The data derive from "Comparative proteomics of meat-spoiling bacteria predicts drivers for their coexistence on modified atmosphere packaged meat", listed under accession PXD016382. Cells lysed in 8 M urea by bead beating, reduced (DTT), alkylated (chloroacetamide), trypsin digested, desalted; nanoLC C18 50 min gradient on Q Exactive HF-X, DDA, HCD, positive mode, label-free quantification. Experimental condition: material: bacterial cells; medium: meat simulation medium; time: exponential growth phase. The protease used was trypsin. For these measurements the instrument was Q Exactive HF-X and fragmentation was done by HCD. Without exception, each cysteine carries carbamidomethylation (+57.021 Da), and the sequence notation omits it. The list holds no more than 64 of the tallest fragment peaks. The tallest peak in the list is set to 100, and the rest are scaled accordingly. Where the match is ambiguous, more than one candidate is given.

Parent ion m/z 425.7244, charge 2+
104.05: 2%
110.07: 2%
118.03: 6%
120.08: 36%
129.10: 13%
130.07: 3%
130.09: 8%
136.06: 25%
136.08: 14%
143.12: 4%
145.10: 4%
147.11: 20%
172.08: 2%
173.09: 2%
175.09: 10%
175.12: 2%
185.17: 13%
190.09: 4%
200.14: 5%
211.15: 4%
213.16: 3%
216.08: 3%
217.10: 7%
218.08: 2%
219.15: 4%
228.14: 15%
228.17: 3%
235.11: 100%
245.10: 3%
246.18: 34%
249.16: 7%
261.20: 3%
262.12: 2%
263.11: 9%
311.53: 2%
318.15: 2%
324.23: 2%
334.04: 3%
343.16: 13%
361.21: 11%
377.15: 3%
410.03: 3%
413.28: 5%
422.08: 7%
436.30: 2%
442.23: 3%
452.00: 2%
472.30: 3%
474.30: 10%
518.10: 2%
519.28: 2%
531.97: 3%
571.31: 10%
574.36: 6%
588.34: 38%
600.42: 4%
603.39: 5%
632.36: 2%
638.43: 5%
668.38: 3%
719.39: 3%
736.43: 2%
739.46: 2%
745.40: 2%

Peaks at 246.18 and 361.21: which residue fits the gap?
The spacing of 115.03 matches aspartate (D), whose residue mass is 115.03.

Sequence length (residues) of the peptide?
Peptide length = 7 residues.

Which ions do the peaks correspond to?
120.08  immonium F
129.10  y1-H2O
130.09  y1-NH3
147.11  y1
200.14  internal NL-CO
228.14  internal NL
228.17  y2-H2O
235.11  a2
245.10  b2-H2O
246.18  y2
262.12  internal FN
263.11  b2
343.16  internal NLD
361.21  y3
377.15  b3
442.23  internal NLDV
474.30  y4
571.31  y5-NH3
588.34  y5

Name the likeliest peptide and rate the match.
DFNLDVK, probability 99%

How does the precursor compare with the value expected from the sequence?
The expected m/z is 425.7189, making the error +12.9 ppm.

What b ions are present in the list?
b2 and b3.

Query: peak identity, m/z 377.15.
Peak m/z 377.15 -> b3: the first 3 residues (DFN), charge 1+.

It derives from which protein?
ABC transporter ATP-binding protein/permease (MX635_03200, A0AAW8RCQ7, Carnobacterium divergens), residues 406 to 412; number of other genes with the same peptide: 2.